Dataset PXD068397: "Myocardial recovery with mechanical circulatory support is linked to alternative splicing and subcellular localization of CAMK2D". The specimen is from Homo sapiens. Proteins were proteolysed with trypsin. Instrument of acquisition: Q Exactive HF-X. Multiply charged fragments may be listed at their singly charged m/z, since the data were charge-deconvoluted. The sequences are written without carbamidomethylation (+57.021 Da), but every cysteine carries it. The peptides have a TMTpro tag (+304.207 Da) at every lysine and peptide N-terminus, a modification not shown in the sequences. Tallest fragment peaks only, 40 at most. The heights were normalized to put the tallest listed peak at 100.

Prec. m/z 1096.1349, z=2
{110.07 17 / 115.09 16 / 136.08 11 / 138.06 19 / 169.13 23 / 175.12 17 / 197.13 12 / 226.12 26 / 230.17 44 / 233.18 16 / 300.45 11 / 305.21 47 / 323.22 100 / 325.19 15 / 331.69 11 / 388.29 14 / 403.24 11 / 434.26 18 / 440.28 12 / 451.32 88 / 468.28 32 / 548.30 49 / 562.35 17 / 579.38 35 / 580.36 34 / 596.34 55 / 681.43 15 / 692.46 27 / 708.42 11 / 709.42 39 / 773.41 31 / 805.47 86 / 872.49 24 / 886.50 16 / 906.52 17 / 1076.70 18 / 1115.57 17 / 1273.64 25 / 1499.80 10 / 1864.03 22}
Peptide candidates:
  YQIYQDGTLLIQK	high, 99%
Modifications: only the fixed ones
Calculated monoisotopic mass: 2190.2546 Da
Bonds covered: 9 of 12
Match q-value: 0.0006
Protein's organism: Homo sapiens
Order taken from the database: Q5-D6, G7-T8
Assignments: 136.08 (Imm-Y); 305.21 (whole tag); 440.28 (a1); 451.32 (y1); 468.28 (b1); 562.35 (y2-17); 579.38 (y2); 596.34 (b2); 681.43 (a3); 692.46 (y3); 709.42 (b3); 872.49 (b4); 1076.70 (y7); 1115.57 (b6); 1273.64 (b8); 1499.80 (b10)